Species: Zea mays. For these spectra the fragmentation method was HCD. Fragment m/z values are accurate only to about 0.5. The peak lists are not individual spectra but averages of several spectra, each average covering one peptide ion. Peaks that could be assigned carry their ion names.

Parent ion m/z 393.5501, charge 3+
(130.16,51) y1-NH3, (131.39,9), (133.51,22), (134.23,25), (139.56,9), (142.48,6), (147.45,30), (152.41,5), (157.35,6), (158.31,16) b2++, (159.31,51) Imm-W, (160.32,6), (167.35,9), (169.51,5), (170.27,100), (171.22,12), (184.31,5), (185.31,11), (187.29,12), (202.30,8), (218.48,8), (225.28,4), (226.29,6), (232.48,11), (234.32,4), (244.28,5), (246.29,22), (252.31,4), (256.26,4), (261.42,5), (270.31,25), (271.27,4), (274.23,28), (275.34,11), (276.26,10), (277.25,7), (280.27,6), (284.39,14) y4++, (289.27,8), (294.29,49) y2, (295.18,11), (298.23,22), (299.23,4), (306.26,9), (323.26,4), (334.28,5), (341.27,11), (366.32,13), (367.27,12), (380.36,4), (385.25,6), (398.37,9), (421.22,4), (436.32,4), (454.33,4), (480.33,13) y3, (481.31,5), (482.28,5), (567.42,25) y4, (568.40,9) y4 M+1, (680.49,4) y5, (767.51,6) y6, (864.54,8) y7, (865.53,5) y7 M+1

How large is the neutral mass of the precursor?
The expression (m/z − 1.00728) × 3 evaluates to 1177.628 Da.

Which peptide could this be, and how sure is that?
WKPSLSWFK (almost certain)

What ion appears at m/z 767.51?
For m/z 767.51, the assignment is y6: the last 6 residues (SLSWFK), charge 1+.

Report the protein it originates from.
Photosystem I P700 chlorophyll a apoprotein A2 (psaB, P04967), residues 161 to 169.

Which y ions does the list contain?
y2, y3, y4, y5, y6 and y7.